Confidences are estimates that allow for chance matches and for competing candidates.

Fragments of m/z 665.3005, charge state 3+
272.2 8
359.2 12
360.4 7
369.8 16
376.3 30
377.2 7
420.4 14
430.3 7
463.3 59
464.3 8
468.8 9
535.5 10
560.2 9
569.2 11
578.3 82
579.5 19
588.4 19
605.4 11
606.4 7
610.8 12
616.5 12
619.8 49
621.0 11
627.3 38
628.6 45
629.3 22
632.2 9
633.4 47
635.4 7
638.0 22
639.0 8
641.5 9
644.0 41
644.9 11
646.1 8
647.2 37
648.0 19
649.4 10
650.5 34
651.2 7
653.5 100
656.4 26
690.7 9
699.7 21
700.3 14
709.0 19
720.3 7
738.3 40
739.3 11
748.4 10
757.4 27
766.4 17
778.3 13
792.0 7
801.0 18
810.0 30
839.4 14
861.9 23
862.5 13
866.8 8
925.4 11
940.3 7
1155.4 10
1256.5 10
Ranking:
1. [TMT6plex]-EAGTW[Trp->Kynurenin]M[Oxidation]DDTC[Carbamidomethyl]DSK[TMT6plex]: 0.90
Mods: a TMT 6/10/11-plex tag on the N-terminus, oxidation to kynurenine on W5, oxidation on M6, carbamidomethylation on C10 and a TMT 6/10/11-plex tag on K13
Formula: C75[13C]8H130N18[15N]2O32S2
Monoisotopic mass: 1992.8811 Da
Intensity explained: 49%
From protein: Macrophage mannose receptor 1 (Mrc1, Q61830)
Residues: 1061-1073
Organism: Mus musculus
Precursor neutral mass: 1992.880 Da
Identified fragments: {"y1": 376.3, "y2": 463.3, "y3": 578.3, "y4": 738.3, "y4^2+": 369.8, "y5": 839.4, "y5^2+": 420.4, "y7^2+": 535.5, "b1": 359.2, "b2": 430.3, "b4": 588.4, "b5": 778.3, "b6": 925.4, "b8": 1155.4, "b9": 1256.5, "b9^2+": 628.6, "b10^2+": 709.0, "b11^2+": 766.4, "y4-18": 720.3, "y6-18^2+": 468.8, "b9-18^2+": 619.8, "b11-18^2+": 757.4, "b12-18^2+": 801.0, "y3-18 or a4": 560.2, "b12^2+ or y12-17^2+": 810.0, "y1 M+1": 377.2, "y2 M+1": 464.3, "y3 M+1": 579.5, "y4 M+1": 739.3}

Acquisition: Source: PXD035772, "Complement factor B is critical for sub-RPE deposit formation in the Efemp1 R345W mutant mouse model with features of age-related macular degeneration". The specimen is from Mus musculus. The protease used was trypsin. Fragment spectra were generated by CID and measured on Orbitrap Fusion Lumos. MS2 resolution: low (0.5 m/z tolerance).